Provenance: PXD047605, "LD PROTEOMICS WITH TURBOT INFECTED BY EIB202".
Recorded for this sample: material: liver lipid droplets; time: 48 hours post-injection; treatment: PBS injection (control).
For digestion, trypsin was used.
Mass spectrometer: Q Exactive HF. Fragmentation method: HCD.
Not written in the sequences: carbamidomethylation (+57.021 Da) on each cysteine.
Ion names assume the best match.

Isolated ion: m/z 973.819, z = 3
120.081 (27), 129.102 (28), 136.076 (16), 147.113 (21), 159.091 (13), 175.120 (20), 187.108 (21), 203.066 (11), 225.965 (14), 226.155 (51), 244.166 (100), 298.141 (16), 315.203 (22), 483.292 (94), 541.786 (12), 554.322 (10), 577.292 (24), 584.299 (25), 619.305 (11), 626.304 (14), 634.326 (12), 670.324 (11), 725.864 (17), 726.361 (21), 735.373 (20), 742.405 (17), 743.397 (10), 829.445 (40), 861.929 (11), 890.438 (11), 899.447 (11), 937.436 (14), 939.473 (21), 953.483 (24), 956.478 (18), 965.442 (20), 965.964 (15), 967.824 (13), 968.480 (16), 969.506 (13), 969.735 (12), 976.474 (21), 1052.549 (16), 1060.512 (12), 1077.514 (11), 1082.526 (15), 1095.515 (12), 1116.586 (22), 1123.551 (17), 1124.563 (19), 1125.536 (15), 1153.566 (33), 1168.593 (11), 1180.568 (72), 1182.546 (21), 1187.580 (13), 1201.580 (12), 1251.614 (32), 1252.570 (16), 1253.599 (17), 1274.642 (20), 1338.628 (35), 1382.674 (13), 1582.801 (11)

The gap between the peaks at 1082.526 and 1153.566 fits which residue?
gap=71.040; residue=alanine (A); residue mass=71.037

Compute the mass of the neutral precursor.
2918.435 Da, where the mass equals 3 times (m/z − 1.00728).

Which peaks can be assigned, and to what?
244.166 -> y2 | 483.292 -> y5 | 1180.568 -> y12 | 226.155 -> y2-H2O | 829.445 -> y9 | 1338.628 -> y14 | 1153.566 -> b11 | 1251.614 -> y13 | 129.102 -> y1-H2O | 120.081 -> immonium F | 577.292 -> b11(2+) | 953.483 -> b9 | 315.203 -> y3 | 147.113 -> y1 | 187.108 -> a2 | 726.361 -> y15(2+) | 976.474 -> y10 | 1274.642 -> y14-CH4SO | 1124.563 -> y11+i | 1123.551 -> y11 | 742.405 -> y8 | 725.864 -> b14-H2O(2+) | 1082.526 -> b10 | 626.304 -> y13(2+) | 967.824 -> p-H2O(3+) | 890.438 -> b18-NH3(2+) | 203.066 -> internal-DS | 861.929 -> b17-NH3(2+) | 554.322 -> y6

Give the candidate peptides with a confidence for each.
DVPKPLSTDEALDSLSAGFM(+15.99)SSTAPAAPK (firm, 99%)

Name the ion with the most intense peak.
The annotation at m/z 244.166 is y2, which stands for the last 2 residues (PK), charge 1+.

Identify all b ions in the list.
b9, b10 and b11.

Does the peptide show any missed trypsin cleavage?
Missed cleavages: none.

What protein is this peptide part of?
Calpastatin (A0A8D3ACS7), residues 335 to 363 (other genes whose proteins hold it: 7).